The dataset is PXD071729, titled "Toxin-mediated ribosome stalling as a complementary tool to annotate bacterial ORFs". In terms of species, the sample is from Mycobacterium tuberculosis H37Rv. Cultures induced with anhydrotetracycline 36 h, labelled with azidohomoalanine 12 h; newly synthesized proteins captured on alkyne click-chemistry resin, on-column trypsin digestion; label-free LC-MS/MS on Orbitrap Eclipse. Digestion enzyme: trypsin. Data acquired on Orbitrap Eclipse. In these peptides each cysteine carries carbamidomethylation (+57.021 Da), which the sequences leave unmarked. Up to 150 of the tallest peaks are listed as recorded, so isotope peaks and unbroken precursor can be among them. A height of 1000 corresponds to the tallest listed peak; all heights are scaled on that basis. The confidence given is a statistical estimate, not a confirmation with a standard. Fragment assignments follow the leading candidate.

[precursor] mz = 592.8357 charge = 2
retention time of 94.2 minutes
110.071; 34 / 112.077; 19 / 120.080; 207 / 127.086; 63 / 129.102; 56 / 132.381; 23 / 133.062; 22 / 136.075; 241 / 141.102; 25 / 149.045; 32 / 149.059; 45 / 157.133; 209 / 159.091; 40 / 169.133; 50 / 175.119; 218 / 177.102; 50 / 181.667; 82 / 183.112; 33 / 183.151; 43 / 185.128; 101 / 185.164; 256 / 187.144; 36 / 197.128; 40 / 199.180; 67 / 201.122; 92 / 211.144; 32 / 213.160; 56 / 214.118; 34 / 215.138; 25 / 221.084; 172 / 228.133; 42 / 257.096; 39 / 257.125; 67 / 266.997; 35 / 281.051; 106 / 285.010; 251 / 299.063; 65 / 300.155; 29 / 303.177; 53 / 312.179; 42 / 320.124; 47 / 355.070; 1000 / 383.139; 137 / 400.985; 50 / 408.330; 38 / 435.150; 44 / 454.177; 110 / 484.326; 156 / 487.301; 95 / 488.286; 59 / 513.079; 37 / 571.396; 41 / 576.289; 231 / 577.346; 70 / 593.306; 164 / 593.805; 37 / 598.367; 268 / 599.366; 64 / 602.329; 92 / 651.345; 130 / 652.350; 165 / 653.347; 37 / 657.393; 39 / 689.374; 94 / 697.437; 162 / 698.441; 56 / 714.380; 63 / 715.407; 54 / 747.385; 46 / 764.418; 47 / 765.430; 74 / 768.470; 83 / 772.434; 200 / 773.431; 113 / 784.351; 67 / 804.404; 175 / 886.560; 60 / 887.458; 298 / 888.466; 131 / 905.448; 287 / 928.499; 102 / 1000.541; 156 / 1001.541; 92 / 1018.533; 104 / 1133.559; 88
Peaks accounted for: y1 +R (175.119) | y3 +GA (303.177) | y5 +LA (487.301) | y6 +D (602.329) | y7 +L (715.407) | y8 +G (772.434) | y9 +D (887.458) | y10 +L (1000.541) | b2 +AL (185.128) | a2 (157.133) | y8+i (773.431) | y9+i (888.466) | y10+i (1001.541)
Likeliest peptide: ALLDGLDLAGAR - almost certain
Mods: none | Theoretical neutral mass: 1183.6561 Da | Precursor error: +0.6 ppm | Intensity explained: 21% | Bond coverage: 8 of 11 | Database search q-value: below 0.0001 | From protein: Medium/long-chain-fatty-acid--CoA ligase FadD17 (fadD1, P72007) | Neutral mass: 1183.657 Da | Stretches of unproven order: A1-L2, L8-A9, G10-A11